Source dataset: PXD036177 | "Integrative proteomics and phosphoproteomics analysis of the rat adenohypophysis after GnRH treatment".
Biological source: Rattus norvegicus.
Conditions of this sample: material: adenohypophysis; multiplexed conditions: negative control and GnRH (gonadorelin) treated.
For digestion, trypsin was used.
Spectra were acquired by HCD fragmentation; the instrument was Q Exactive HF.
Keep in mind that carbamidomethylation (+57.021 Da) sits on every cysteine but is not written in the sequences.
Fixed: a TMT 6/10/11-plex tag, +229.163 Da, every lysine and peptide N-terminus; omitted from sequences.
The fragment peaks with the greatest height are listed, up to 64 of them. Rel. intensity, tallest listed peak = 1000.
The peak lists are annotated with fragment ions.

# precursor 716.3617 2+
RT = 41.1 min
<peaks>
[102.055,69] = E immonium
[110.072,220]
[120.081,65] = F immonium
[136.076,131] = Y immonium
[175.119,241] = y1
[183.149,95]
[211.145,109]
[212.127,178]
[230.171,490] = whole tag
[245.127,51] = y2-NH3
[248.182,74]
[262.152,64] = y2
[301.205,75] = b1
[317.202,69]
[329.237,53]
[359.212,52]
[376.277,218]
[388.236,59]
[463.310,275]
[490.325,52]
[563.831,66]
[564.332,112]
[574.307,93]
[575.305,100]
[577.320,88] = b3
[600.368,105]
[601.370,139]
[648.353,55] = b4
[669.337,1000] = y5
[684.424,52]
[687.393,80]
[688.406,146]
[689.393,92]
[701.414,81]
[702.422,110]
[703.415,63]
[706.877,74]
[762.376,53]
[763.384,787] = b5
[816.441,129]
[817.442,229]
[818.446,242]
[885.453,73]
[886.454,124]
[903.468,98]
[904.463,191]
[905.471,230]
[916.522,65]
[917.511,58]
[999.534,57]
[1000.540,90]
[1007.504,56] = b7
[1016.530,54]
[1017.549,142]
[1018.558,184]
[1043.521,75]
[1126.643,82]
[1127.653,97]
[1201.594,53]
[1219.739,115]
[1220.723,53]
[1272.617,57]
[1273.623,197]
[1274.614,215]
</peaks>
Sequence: AFEADPFYSR (very strong, 99%)
Mods: only the fixed ones; Intensity explained: 36%; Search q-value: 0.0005